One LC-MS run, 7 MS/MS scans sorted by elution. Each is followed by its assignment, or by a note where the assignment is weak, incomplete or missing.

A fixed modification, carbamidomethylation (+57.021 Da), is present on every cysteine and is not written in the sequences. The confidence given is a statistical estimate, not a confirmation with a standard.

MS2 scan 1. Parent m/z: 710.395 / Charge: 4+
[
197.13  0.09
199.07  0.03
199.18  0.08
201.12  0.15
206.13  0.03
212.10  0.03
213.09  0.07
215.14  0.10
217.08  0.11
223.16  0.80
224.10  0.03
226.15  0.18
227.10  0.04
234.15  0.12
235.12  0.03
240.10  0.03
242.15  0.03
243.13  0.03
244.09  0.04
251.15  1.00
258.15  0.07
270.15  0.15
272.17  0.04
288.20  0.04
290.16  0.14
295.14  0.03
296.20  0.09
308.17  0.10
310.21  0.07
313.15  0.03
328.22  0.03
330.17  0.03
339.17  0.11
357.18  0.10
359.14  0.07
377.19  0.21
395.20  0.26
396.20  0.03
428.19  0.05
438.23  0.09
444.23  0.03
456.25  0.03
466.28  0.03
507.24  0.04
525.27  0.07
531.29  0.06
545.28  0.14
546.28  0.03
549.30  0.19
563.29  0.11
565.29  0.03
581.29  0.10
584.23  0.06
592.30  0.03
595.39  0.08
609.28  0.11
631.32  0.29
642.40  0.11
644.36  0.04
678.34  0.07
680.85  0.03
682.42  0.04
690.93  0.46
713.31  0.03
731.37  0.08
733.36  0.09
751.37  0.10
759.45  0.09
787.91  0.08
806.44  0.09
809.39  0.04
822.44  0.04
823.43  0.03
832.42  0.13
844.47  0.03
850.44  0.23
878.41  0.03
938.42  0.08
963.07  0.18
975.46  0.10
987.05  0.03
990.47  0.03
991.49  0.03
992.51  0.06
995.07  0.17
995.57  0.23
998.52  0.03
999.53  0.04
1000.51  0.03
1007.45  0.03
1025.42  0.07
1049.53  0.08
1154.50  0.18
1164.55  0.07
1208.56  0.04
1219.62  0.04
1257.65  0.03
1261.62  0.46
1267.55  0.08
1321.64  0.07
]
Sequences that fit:
- HLGSPATSVPGM[+15.9949]GLHPPGPPLARPILPR | probable
PTMs: oxidation on M12; Bond coverage: 12 of 27; Protein: Endoplasmic reticulum junction formation protein lunapark (LNPK, Q9C0E8); Order taken from the database: H1-L2, P5-A6, T7-S8, P10-G13, P17-R23, P24-L26, P27-R28
Peak labels: y2 = 272.17, y5 = 595.39, y12²⁺ = 642.40, y13²⁺ = 690.93, y14²⁺ = 759.45, y19²⁺ = 995.07, y25³⁺ = 844.47, b2 = 251.15, b3 = 308.17, b4 = 395.20, b6 = 563.29, b8 = 751.37, b9 = 850.44, b13 = 1208.56, b14 = 1321.64, y13-NH3²⁺ = 682.42, y19-CH4SO²⁺ = 963.07, b3-H2O = 290.16, b4-H2O = 377.19, b6-H2O = 545.28, b8-H2O = 733.36, b9-H2O = 832.42, b14-CH4SO = 1257.65, a2 = 223.16, a9 = 822.44, internal-VP = 197.13, internal-HP = 235.12, internal-LGS = 258.15, internal-PAT = 270.15, internal-GSPA = 313.15, internal-SPAT = 357.18, internal-PGM[+15.9949]G = 359.14, internal-PATSV = 456.25, internal-PGM[+15.9949]GLH = 609.28, y19²⁺ iso1 = 995.57
Probable co-eluting peptide: PKPENQDESELLTVPDGWKEPAFSK (4+), giving b2 = 226.15, y2 = 234.15, y5 = 549.30, y6 = 678.34, y7 = 806.44, b8 = 938.42, b10 = 1154.50, y11 = 1261.62

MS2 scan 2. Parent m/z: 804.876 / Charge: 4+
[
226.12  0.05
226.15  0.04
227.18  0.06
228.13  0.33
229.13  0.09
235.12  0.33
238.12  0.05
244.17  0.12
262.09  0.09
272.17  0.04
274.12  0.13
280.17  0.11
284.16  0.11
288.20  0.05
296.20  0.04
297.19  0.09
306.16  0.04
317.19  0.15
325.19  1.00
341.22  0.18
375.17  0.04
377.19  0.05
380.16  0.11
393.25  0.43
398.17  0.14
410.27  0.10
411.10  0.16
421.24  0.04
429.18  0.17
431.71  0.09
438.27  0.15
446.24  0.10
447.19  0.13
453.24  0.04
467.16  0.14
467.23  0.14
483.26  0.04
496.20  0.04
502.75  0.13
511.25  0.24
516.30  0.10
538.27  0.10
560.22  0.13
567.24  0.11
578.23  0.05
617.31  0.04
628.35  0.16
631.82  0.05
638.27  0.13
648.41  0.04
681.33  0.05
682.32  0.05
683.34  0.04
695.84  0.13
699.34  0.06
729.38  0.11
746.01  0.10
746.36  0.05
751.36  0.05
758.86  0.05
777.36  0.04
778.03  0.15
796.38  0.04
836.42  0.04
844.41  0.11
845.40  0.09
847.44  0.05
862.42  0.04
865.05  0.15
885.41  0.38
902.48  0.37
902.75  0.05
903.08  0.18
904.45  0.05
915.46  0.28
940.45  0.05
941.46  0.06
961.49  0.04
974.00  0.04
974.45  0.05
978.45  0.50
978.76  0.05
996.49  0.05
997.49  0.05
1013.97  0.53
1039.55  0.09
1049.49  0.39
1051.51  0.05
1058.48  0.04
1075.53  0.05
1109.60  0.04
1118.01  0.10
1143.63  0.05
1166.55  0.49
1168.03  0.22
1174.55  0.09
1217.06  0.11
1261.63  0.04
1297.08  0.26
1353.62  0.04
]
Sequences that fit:
- DAPNLICTPHAAWYSEQASIEMREEAAR | confident
PTMs: only the fixed ones; Bond coverage: 14 of 27; Protein: C-terminal-binding protein 1 (CTBP1, Q13363); Order taken from the database: D1-N4, W13-E16, A18-E21, M22-E24, A26-R28
Peak labels: y3 = 317.19, y4 = 446.24, y7 = 862.42, y7²⁺ = 431.71, y11²⁺ = 631.82, y12²⁺ = 695.84, y16²⁺ = 978.45, y17²⁺ = 1013.97, y18²⁺ = 1049.49, y19²⁺ = 1118.01, y20²⁺ = 1166.55, y20³⁺ = 778.03, y21²⁺ = 1217.06, y22²⁺ = 1297.08, y22³⁺ = 865.05, y23²⁺ = 1353.62, y23³⁺ = 902.75, y24³⁺ = 940.45, b4 = 398.17, b5 = 511.25, b8 = 885.41, y2-NH3 = 229.13, y7-H2O = 844.41, y7-NH3 = 845.40, y10-NH3 = 1174.55, y13-H2O²⁺ = 751.36, b4-H2O = 380.16, a5 = 483.26, internal-PHA = 306.16, internal-PNL = 325.19, internal-NLI = 341.22, internal-ICT = 375.17, internal-PNLI = 438.27, internal-CTPH = 496.20, internal-PNLICT = 699.34

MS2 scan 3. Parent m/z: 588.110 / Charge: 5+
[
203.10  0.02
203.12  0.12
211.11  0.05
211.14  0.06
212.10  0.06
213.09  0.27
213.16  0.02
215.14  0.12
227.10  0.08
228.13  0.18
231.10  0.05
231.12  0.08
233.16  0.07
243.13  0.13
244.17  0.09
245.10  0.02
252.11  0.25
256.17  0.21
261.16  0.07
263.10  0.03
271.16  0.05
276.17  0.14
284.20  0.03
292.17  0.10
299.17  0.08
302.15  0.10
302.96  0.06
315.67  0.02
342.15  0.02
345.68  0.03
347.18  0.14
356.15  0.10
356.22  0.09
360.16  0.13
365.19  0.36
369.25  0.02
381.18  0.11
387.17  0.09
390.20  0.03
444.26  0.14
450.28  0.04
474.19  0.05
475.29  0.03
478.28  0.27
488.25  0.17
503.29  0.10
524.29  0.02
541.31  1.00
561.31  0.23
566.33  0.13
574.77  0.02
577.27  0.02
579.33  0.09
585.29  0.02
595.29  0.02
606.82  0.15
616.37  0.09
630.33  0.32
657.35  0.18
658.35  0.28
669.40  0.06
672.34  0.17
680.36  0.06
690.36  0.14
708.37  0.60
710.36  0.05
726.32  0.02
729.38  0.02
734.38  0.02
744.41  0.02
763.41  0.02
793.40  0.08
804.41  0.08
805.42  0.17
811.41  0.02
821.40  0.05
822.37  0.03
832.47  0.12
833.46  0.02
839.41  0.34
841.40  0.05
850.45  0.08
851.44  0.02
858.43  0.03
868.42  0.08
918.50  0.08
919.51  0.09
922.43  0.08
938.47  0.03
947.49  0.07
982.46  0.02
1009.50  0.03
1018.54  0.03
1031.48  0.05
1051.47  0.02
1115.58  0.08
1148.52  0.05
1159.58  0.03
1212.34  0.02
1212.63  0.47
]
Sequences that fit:
- HNLITEMVALNPDFKPPADYKPPATR picked at isotope +1 | probable
PTMs: none; Bond coverage: 19 of 25; Protein: Splicing factor 1 (SF1, Q15637); Order taken from the database: H1-N2, L10-N11, P12-D13, F14-K15, P23-A24, T25-R26
Peak labels: y2 = 276.17, y4 = 444.26, y5 = 541.31, y5²⁺ = 271.16, y6 = 669.40, y7 = 832.47, y8 = 947.49, y9 = 1018.54, y10 = 1115.58, y11 = 1212.63, y11²⁺ = 606.82, y13²⁺ = 744.41, y15²⁺ = 850.45, b2 = 252.11, b3 = 365.19, b4 = 478.28, b5 = 579.33, b6 = 708.37, b7 = 839.41, b8 = 938.47, b9 = 1009.50, y5-NH3 = 524.29, y14-NH3²⁺ = 793.40, b3-H2O = 347.18, b5-H2O = 561.31, b6-H2O = 690.36, b6-H2O²⁺ = 345.68, b7-H2O = 821.40, b7-NH3 = 822.37, b12-H2O²⁺ = 658.35, a4 = 450.28, a7 = 811.41, internal-TE-CO = 203.10, internal-MV-CO = 203.12, internal-NP = 212.10, internal-PD = 213.09, internal-IT = 215.14, internal-NL = 228.13, internal-TE = 231.10, internal-MV = 231.12, internal-DF = 263.10, internal-VAL = 284.20, internal-YK = 292.17, internal-ALN = 299.17, internal-MVA = 302.15, internal-EMV-H2O = 342.15, internal-EMV = 360.16, internal-PPAD = 381.18, internal-PDFK = 488.25, internal-PPADYK = 672.34

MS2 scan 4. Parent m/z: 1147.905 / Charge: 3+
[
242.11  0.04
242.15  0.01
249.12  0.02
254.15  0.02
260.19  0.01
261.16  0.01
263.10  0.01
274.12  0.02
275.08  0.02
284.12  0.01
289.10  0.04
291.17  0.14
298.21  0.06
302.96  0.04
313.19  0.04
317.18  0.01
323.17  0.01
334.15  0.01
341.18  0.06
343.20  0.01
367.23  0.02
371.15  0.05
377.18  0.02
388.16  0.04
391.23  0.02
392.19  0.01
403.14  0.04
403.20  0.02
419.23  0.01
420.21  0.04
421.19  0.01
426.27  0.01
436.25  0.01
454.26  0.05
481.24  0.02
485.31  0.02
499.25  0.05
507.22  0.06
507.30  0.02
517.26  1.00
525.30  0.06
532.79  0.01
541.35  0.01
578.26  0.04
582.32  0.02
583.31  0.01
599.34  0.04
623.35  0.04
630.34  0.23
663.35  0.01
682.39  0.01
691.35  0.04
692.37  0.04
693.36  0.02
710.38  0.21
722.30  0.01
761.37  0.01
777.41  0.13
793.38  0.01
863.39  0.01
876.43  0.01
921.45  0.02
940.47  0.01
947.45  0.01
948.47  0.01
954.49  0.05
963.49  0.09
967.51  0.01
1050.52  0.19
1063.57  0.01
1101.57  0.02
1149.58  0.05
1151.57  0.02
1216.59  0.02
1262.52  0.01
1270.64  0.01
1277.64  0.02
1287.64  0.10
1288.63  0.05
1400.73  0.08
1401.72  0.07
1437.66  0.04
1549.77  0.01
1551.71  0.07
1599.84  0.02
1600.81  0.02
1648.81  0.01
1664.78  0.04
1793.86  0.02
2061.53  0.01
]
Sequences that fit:
- SPGVLAGQPFFDAIFTQLNCQVSWFLPEGSK picked at isotope +1 | probable
PTMs: only the fixed ones; Bond coverage: 25 of 30; Protein: Nicotinate-nucleotide pyrophosphorylase [carboxylating] (QPRT, Q15274); Order taken from the database: S1-G3, P9-F10, G29-K31
Peak labels: y3 = 291.17, y4 = 420.21, y5 = 517.26, y6 = 630.34, y7 = 777.41, y8 = 963.49, y9 = 1050.52, y10 = 1149.58, y11 = 1277.64, y12 = 1437.66, y13 = 1551.71, y14 = 1664.78, y16²⁺ = 947.45, b3 = 242.11, b4 = 341.18, b5 = 454.26, b6 = 525.30, b7 = 582.32, b8 = 710.38, b10 = 954.49, b11 = 1101.57, b12 = 1216.59, b13 = 1287.64, b14 = 1400.73, b16 = 1648.81, y5-H2O = 499.25, b4-H2O = 323.17, b5-H2O = 436.25, b6-H2O = 507.30, b8-H2O = 692.37, b8-NH3 = 693.36, a4 = 313.19, a5 = 426.27, internal-QL = 242.15, internal-FT = 249.12, internal-PGV = 254.15, internal-IF = 261.16, internal-FD = 263.10, internal-SW = 274.12, internal-NC = 275.08, internal-PEG = 284.12, internal-CQ = 289.10, internal-PGVL = 367.23, internal-PEGS = 371.15, internal-FTQ = 377.18, internal-LNC = 388.16, internal-NCQ = 403.14, internal-SWF = 421.19, internal-PFFD = 507.22, internal-PFFDA = 578.26, internal-PFFDAI = 691.35

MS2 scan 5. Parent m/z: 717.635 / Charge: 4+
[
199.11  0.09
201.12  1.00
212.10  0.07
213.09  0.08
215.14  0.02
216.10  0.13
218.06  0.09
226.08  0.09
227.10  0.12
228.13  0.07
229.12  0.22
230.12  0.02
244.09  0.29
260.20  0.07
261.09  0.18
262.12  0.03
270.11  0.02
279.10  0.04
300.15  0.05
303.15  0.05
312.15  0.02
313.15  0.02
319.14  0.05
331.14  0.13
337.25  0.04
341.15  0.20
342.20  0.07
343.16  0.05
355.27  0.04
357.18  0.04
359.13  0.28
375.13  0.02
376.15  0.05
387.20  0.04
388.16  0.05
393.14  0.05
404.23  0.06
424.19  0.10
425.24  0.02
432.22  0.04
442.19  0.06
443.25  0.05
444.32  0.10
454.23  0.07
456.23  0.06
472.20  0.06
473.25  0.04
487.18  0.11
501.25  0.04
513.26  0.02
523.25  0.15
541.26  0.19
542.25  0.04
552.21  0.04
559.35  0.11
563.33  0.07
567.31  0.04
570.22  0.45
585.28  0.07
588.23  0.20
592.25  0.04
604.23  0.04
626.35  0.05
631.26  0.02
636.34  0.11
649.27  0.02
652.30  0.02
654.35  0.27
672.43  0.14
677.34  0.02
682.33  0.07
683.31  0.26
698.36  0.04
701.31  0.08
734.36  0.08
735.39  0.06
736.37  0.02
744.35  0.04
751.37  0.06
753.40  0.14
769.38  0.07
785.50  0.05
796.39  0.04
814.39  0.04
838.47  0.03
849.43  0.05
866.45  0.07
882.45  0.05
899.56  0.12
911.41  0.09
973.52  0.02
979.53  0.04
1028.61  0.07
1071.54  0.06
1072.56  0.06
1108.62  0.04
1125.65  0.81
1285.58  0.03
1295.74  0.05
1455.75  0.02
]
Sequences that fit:
- DIPDGATVLVGGFGLCGIPENLIDALLK | probable
PTMs: only the fixed ones; Bond coverage: 12 of 27; Protein: Succinyl-CoA:3-ketoacid coenzyme A transferase 1, mitochondrial (OXCT1, P55809); Order taken from the database: D1-I2, P3-V8, V10-C16, G17-I18, A25-L26, L27-K28
Peak labels: y2 = 260.20, y4 = 444.32, y5 = 559.35, y6 = 672.43, y7 = 785.50, y8 = 899.56, y9 = 1028.61, y10 = 1125.65, y10²⁺ = 563.33, y12 = 1295.74, b2 = 229.12, b8 = 769.38, b9 = 882.45, y10-NH3 = 1108.62, b7-H2O = 652.30, b8-H2O = 751.37, a2 = 201.12, internal-DGA = 244.09, internal-GGF = 262.12, internal-PDG = 270.11, internal-IDA = 300.15, internal-GGFG = 319.14, internal-GLC = 331.14, internal-PEN = 341.15, internal-LID = 342.20, internal-ENL = 357.18, internal-GLCG = 388.16, internal-PDGAT = 442.19, internal-PDGATV = 541.26

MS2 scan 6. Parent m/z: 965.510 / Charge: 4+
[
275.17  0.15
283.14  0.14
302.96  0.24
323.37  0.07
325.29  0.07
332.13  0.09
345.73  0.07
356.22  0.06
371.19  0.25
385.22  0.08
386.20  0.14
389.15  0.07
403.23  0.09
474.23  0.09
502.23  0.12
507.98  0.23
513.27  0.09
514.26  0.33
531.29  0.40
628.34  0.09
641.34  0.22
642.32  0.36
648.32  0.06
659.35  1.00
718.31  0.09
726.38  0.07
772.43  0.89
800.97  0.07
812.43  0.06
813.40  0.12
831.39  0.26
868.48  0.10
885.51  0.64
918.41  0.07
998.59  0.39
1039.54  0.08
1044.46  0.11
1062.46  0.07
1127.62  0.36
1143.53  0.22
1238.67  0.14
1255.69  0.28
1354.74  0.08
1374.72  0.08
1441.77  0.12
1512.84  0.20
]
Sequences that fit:
- MEAGLSELSGSVAQTVTQLQTTLASVQELLIQQQQK picked at isotope +1 | likely
Peak labels: y2 = 275.17, y3 = 403.23, y4 = 531.29, y5 = 659.35, y6 = 772.43, y7 = 885.51, y8 = 998.59, y9 = 1127.62, y10 = 1255.69, y11 = 1354.74, y12 = 1441.77, y13 = 1512.84, b3 = 332.13, b4 = 389.15, b5 = 502.23, b7 = 718.31, b8 = 831.39, b9 = 918.41, b11 = 1062.46, y3-H2O = 385.22, y3-NH3 = 386.20, y4-NH3 = 514.26, y5-NH3 = 642.32, y7-NH3 = 868.48, y10-NH3 = 1238.67, b8-H2O = 813.40, b11-H2O = 1044.46, b12-H2O = 1143.53, a5 = 474.23, internal-QEL = 371.19

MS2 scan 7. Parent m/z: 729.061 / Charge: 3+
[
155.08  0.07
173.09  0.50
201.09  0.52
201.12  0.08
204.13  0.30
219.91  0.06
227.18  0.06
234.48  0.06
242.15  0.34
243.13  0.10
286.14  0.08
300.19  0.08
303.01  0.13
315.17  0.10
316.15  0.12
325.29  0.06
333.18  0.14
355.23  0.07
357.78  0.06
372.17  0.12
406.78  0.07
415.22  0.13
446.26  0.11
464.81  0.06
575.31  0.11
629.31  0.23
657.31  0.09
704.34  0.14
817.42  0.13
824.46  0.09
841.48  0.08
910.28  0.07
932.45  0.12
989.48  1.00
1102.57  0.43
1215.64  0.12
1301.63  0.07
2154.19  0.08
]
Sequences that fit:
- AELDSLVLQLLGDLEELEGK picked at isotope +1 | probable
PTMs: none; Bond coverage: 13 of 19; Protein: Vacuolar ATPase assembly protein VMA22 (VMA22, Q96NT0); Order taken from the database: A1-E2, L3-L6, V7-L8, G19-K20
Peak labels: y2 = 204.13, y3 = 333.18, y4 = 446.26, y5 = 575.31, y6 = 704.34, y7 = 817.42, y8 = 932.45, y9 = 989.48, y10 = 1102.57, y11 = 1215.64, b2 = 201.09, b6 = 629.31, b8 = 841.48, y3-H2O = 315.17, y3-NH3 = 316.15, a2 = 173.09, internal-SL = 201.12, internal-LL = 227.18, internal-LQ = 242.15, internal-EL = 243.13, internal-LGD = 286.14, internal-LQL = 355.23, internal-LEE = 372.17, internal-DSLV = 415.22

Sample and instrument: Organism of origin: Homo sapiens. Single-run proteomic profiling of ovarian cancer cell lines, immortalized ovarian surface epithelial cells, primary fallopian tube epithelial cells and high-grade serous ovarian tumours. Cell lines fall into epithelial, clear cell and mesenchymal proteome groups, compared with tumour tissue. Cleavage enzyme: trypsin. Note that fragmentation was by HCD.